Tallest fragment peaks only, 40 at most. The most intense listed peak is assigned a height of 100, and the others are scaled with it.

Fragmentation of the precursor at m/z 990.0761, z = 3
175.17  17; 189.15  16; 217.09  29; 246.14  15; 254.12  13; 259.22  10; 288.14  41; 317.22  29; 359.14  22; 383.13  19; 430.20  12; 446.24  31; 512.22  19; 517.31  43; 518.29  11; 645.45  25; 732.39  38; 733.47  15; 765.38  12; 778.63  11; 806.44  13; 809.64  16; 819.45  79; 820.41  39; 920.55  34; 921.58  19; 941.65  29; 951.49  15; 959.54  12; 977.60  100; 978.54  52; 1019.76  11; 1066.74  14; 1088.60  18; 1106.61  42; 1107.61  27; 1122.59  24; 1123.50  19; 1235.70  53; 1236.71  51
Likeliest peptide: SEAAAPHTDAGGGLS[Phospho]SDEEEGTSSQAEAAR - tentative; else SEAAAPHTDAGGGLSS[Phospho]DEEEGTSSQAEAAR - tentative
Same sequence; the site is what is uncertain.
Assigned peaks (best match): 175.17: y1 +R, 246.14: y2 +A, 317.22: y3 +A, 446.24: y4 +E, 517.31: y5 +A, 259.22: y5²⁺, 645.45: y6 +Q, 732.39: y7 +S, 819.45: y8 +S, 920.55: y9 +T, 977.60: y10 +G, 1106.61: y11 +E, 217.09: b2 +SE, 288.14: b3 +A, 359.14: b4 +A, 430.20: b5 +A, 765.38: b8 +PHT, 383.13: b8²⁺, 951.49: b10 +DA, 1122.59: b13 +GGG, 959.54: y10-H2O, 1088.60: y11-H2O, 1066.74: b22-H2O²⁺, 189.15: a2, 1235.70: y12 or b14, 518.29: y5 13C, 733.47: y7 13C, 820.41: y8 13C, 921.58: y9 13C, 978.54: y10 13C, 1107.61: y11 13C, 1123.50: b13 13C

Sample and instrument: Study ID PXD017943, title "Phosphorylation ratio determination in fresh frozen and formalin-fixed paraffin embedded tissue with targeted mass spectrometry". Species sampled: Homo sapiens. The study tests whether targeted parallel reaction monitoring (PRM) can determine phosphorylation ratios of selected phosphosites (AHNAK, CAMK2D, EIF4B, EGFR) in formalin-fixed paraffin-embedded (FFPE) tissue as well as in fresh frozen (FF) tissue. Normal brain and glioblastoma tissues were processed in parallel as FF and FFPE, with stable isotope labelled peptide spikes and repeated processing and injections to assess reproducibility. Conditions of this sample: material: fresh frozen brain tissue; clinical group: glioblastoma multiforme. Note that the instrument was Orbitrap Fusion Lumos. Fragments were measured at unit resolution, so match them within 0.5 m/z.